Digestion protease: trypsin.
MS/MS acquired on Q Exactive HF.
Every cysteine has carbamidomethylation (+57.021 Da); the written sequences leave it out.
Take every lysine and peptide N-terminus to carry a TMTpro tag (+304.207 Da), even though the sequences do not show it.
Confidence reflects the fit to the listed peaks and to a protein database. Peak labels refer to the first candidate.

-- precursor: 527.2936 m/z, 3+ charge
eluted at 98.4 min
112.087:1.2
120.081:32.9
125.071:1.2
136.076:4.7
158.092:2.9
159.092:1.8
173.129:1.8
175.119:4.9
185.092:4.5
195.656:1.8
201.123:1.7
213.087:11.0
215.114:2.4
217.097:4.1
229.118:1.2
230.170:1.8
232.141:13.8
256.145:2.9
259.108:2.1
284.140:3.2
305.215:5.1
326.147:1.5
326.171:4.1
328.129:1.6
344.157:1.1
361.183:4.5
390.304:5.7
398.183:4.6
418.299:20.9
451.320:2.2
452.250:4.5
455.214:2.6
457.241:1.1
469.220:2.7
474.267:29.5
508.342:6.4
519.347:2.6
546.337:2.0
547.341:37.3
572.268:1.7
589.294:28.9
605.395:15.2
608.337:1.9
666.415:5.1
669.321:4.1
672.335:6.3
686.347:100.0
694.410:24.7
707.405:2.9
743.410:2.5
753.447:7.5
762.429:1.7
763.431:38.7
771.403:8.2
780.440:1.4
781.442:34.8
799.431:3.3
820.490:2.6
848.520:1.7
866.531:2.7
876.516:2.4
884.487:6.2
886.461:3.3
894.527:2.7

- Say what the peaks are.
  {"175.12": "y(1) +R", "232.14": "y(2) +G", "361.18": "y(3) +E", "474.27": "y(4) +L", "589.29": "y(5) +D", "686.35": "y(6) +P", "799.43": "y(7) +L", "886.46": "y(8) +S", "418.30": "b(1) +I", "547.34": "b(2) +E", "694.41": "b(3) +F", "781.44": "b(4) +S", "894.53": "b(5) +L", "158.09": "y(1)-NH3", "215.11": "y(2)-NH3", "344.16": "y(3)-NH3", "457.24": "y(4)-NH3", "572.27": "y(5)-NH3", "669.32": "y(6)-NH3", "763.43": "b(4)-H2O", "876.52": "b(5)-H2O", "390.30": "a(1)", "519.35": "a(2)", "666.42": "a(3)", "753.45": "a(4)", "866.53": "a(5)", "173.13": "internal SL-CO", "185.09": "internal PD-CO", "201.12": "internal SL", "213.09": "internal PD", "229.12": "internal DL", "326.17": "internal LPD", "455.21": "internal PDLE", "112.09": "R-NH3 immonium", "120.08": "F immonium", "305.22": "whole tag"}

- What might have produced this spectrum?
  IEFSLPDLEGR
Certainty: very high
Other contenders: nothing close

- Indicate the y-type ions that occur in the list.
  y1, y2, y3, y4, y5, y6, y7 and y8.

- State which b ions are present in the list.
  b1, b2, b3, b4 and b5.